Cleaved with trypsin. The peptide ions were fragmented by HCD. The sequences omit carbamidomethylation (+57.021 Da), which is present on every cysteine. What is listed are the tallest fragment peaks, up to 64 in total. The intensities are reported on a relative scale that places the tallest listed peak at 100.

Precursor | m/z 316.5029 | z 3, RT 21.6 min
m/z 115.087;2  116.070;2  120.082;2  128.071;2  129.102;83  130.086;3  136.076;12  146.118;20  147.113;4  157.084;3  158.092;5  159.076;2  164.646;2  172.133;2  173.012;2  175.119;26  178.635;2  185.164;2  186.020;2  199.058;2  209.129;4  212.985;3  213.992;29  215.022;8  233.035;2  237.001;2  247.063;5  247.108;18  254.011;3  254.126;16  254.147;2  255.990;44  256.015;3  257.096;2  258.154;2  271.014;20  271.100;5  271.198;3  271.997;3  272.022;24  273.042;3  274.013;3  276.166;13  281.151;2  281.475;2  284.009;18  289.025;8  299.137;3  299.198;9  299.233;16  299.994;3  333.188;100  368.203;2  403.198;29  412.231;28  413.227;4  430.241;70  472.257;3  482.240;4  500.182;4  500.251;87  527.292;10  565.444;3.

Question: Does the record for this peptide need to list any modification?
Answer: No, nothing to report.

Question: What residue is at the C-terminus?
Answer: Arginine, written R.

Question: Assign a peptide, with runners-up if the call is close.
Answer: EYKPPGTR
Confidence: almost certain

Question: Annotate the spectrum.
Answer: 136.076 is Y immonium | 158.092 is y1-NH3 | 159.076 is int GT | 175.119 is y1 | 258.154 is y2-H2O | 276.166 is y2 | 333.188 is y3 | 403.198 is b3-H2O | 412.231 is y4-H2O | 430.241 is y4 | 500.251 is b4-H2O | 527.292 is y5

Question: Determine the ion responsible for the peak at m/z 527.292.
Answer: The peak at m/z 527.292 comes from y5, that is, the last 5 residues (PPGTR), charge 1+.

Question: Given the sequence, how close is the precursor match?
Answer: The calculated m/z comes out at 316.5030, for an error of -0.4 ppm.